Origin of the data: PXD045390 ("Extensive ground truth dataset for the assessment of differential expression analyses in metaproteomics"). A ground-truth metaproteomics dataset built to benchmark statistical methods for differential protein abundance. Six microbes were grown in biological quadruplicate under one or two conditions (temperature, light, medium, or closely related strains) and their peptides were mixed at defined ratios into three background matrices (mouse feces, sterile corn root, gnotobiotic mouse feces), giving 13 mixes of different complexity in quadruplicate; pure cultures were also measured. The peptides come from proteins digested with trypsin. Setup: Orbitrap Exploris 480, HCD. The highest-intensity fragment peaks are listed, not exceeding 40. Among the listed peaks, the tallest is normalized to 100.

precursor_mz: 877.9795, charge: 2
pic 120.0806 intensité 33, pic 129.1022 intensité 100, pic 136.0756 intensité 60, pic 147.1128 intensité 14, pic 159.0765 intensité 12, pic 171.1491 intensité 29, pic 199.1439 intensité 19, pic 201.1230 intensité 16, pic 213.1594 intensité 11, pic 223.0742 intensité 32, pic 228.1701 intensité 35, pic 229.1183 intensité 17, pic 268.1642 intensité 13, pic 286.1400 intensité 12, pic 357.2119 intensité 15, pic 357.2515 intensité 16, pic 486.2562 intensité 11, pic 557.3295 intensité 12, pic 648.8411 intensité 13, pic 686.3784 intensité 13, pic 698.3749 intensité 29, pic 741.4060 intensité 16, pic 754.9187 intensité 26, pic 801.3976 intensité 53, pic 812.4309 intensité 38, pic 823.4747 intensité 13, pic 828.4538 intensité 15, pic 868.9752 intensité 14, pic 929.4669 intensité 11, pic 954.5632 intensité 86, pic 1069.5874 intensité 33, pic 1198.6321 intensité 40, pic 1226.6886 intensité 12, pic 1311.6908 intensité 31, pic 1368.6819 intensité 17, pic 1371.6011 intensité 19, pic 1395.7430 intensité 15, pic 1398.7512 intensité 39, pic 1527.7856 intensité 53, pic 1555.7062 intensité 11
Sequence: VKESLEDPERLVLDL, probability 0.99
Modified residues: none; Precursor error: -1.0 ppm; Matched intensity: 55%; Bonds covered: 10 of 14; Precursor neutral mass: 1753.944 Da
Fragment annotation:
201.1230,int SL
213.1594,int LV
228.1701,b2
229.1183,y2-18
357.2119,b3
557.3295,b5
648.8411,b11^2
686.3784,b6
698.3749,b12^2
754.9187,b13^2
801.3976,b7
812.4309,b14^2
828.4538,y14^2
868.9752,p-18^2
954.5632,y8
1069.5874,y9
1198.6321,y10
1395.7430,b12
1398.7512,y12
1527.7856,y13